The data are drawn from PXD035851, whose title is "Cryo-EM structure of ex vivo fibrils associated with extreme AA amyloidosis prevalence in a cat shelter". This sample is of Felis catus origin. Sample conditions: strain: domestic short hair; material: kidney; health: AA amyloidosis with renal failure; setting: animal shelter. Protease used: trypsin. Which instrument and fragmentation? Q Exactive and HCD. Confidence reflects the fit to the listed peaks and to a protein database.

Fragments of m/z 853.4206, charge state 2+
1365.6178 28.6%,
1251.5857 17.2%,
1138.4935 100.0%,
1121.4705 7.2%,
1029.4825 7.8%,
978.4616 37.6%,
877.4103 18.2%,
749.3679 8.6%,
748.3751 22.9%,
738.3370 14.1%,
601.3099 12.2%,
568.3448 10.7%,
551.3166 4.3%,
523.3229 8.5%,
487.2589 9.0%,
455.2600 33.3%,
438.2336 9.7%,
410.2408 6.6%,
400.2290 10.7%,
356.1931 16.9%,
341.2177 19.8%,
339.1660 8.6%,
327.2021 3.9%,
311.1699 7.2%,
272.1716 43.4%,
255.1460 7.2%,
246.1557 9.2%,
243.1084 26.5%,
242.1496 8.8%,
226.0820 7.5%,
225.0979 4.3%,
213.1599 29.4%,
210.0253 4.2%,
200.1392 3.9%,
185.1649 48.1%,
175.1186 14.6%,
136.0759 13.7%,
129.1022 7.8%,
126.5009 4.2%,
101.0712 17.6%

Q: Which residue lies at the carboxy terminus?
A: Residue: arginine (R).

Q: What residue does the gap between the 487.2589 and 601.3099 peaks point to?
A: Difference 114.0510, in line with asparagine (N) (residue mass 114.0429).

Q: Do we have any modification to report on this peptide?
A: Yes. The peptide carries the following: carbamidomethylation on C6.

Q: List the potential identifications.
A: VIQNIC[Carbamidomethyl]TEFNSQPR
Conf.: 99%

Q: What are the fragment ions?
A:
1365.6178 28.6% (y11),
1251.5857 17.2% (y10),
1138.4935 100.0% (y9),
1121.4705 7.2% (y9-17),
1029.4825 7.8% (n/a),
978.4616 37.6% (y8),
877.4103 18.2% (y7),
749.3679 8.6% (n/a),
748.3751 22.9% (y6),
738.3370 14.1% (y12-18^2+),
601.3099 12.2% (y5),
568.3448 10.7% (b5),
551.3166 4.3% (b5-17),
523.3229 8.5% (n/a),
487.2589 9.0% (y4),
455.2600 33.3% (b4),
438.2336 9.7% (b4-17),
410.2408 6.6% (n/a),
400.2290 10.7% (y3),
356.1931 16.9% (int(IQN)),
341.2177 19.8% (b3),
339.1660 8.6% (n/a),
327.2021 3.9% (n/a),
311.1699 7.2% (n/a),
272.1716 43.4% (y2),
255.1460 7.2% (y2-17),
246.1557 9.2% (n/a),
243.1084 26.5% (int(QN)),
242.1496 8.8% (int(IQ)),
226.0820 7.5% (n/a),
225.0979 4.3% (n/a),
213.1599 29.4% (b2),
210.0253 4.2% (n/a),
200.1392 3.9% (n/a),
185.1649 48.1% (a2),
175.1186 14.6% (y1),
136.0759 13.7% (n/a),
129.1022 7.8% (n/a),
126.5009 4.2% (n/a),
101.0712 17.6% (immonium Q)

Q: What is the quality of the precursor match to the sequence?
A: Error in ppm: +0.8 (calculated m/z 853.4200).

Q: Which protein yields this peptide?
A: Vitrin (VIT, A0ABI7XN37), residues 679 to 692.